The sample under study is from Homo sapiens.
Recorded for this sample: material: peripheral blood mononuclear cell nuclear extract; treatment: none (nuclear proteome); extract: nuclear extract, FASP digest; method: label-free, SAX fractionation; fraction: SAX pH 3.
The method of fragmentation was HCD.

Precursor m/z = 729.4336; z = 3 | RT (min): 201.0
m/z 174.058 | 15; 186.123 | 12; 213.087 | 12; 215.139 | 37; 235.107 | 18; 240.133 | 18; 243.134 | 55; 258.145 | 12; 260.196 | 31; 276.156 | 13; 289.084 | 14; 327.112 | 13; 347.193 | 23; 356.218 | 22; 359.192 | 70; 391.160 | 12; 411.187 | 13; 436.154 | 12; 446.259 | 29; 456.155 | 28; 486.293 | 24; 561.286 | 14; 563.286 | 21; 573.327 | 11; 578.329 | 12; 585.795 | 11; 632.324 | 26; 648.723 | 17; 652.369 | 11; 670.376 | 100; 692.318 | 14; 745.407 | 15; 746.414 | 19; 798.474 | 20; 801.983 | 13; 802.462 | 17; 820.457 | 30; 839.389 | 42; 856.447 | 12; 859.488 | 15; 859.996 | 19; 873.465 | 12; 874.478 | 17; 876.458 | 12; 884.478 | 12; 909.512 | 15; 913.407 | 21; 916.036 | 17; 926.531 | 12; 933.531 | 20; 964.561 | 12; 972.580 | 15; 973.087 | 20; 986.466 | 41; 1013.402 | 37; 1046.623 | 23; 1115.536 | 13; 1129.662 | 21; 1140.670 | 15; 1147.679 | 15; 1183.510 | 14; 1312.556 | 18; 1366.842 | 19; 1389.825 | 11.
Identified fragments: a2+ at 215.139 | b2+ at 243.134 | y2+ at 260.196 | b3+ at 356.218 | int. PSPE at 411.187 | y4+ at 486.293 | y5+ at 573.327 | y17+++ at 648.723 | y6-H2O+ at 652.369 | y6+ at 670.376 | y7+ at 798.474 | y14++ at 801.983 | b7+ at 820.457 | y15++ at 859.488 | y15++ iso1 at 859.996 | y8-NH3+ at 909.512 | y16++ at 916.036 | y8+ at 926.531 | b8+ at 933.531 | y17++ at 972.580 | y17++ iso1 at 973.087 | b9+ at 1046.623 | b10-H2O+ at 1129.662 | y10+ at 1140.670 | b10+ at 1147.679 | y12+ at 1366.842
Ranking:
#1 LELLDHVLLTLQKPSPELK (0.99)
Elemental formula: C101H172N24O29 | Error: +3.1 ppm | Cleavages seen: 14 of 18 | From protein: Talin-1 (TLN1, Q9Y490) | Observed mass: 2185.279 Da